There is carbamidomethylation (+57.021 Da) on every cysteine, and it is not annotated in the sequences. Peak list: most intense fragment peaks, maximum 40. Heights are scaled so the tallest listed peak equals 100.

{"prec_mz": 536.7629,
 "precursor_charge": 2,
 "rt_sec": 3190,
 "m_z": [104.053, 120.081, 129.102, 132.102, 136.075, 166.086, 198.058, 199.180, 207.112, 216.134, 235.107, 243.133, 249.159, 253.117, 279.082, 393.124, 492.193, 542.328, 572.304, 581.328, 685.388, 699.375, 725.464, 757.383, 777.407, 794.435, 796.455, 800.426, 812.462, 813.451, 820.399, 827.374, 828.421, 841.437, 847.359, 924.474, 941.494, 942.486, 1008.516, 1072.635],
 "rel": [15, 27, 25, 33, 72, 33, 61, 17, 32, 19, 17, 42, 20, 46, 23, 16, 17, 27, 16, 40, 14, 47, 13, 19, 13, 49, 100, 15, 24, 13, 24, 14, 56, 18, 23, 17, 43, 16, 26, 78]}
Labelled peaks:
166.09  y1
253.12  y2
581.33  y5
794.44  y7
279.08  b2
393.12  b3
492.19  b4
820.40  b7
235.11  y2-18
777.41  y7-17
104.05  M immonium
120.08  F immonium
Proposed peptide: M(ox)MNVSKISF (60%) / MM(ox)NVSKISF (40%)
The doubt is over which residue is modified.
Protein: Sodium-coupled neutral amino acid symporter 2 (SLC38A2, Q96QD8) | Location: 324-332 | Observed mass: 1071.511 Da

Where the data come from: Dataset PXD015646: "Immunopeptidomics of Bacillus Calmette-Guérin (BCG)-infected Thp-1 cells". Experimental condition: organism: Homo sapiens infected with Mycobacterium bovis BCG; strain: THP-1; material: macrophage-like cells (PMA-differentiated); treatment: infection with BCG-GFP; extract: HLA class I-bound peptides (W6/32 immunoprecipitation); fraction: pooled odd HPLC fractions. Proteolytic digestion was not part of the sample preparation. Acquisition instrument: Orbitrap Fusion Lumos.